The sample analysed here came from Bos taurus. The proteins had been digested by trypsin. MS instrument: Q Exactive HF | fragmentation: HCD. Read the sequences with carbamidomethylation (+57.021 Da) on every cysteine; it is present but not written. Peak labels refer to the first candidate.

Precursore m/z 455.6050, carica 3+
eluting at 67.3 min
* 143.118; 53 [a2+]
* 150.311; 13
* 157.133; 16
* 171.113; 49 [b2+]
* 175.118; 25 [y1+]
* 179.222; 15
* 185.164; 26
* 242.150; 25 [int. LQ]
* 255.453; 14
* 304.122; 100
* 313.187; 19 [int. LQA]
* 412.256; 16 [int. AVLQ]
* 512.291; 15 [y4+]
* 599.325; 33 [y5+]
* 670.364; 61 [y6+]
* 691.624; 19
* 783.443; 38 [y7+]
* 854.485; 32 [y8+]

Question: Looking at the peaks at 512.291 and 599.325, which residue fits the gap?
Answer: The interval measures 87.034 and matches serine (S), residue mass 87.032.

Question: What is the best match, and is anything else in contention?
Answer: VAVLQALASTVHR [99%]